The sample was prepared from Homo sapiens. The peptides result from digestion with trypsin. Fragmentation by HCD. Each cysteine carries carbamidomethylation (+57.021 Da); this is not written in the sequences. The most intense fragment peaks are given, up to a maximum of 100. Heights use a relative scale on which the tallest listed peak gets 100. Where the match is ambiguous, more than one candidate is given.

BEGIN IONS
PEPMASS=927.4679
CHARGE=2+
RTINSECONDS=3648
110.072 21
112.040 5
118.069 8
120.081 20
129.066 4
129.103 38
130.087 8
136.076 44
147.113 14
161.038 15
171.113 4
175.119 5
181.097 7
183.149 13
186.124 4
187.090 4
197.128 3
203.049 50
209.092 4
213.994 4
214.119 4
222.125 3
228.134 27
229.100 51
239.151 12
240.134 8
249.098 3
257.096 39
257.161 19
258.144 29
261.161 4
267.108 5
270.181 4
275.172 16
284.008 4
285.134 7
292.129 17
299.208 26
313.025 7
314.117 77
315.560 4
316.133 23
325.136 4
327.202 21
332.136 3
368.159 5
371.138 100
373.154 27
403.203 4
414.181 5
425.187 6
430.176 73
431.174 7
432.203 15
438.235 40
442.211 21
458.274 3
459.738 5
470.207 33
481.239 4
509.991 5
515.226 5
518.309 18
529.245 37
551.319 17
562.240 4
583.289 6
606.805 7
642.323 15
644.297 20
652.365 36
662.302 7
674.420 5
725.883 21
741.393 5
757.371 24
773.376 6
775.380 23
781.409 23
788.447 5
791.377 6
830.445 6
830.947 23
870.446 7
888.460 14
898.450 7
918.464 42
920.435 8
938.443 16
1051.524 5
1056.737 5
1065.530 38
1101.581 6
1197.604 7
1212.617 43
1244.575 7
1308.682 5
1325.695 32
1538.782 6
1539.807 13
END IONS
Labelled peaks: 110.072 is immonium H; 120.081 is immonium F; 129.103 is y1-H2O; 130.087 is y1-NH3; 136.076 is immonium Y; 147.113 is y1; 171.113 is int IG; 203.049 is b1; 214.119 is int GGV; 228.134 is int IGG; 249.098 is int HE-H2O; 257.161 is y2-H2O; 258.144 is y2-NH3; 261.161 is int IF; 267.108 is int HE; 270.181 is int GVI; 275.172 is y2; 285.134 is int FH; 292.129 is int YQ; 316.133 is b2; 327.202 is int IGGV; 368.159 is int HET; 373.154 is b3; 430.176 is b4; 432.203 is int FFH; 438.235 is y3; 459.738 is y7++; 481.239 is int HETL; 515.226 is int FHET; 529.245 is b5; 551.319 is y4; 606.805 is y9++; 642.323 is b6; 652.365 is y5; 741.393 is y12++; 781.409 is y6; 918.464 is y7; 1065.530 is y8; 1325.695 is y10
Top candidate: [Acetyl]-CIGGVIFFHETLYQK - firm
Mass error: +1.6 ppm; Matched intensity: 49%; From protein: Fructose-bisphosphate aldolase C (ALDOC, P09972); Residues: 73-87; Measured neutral mass: 1852.921 Da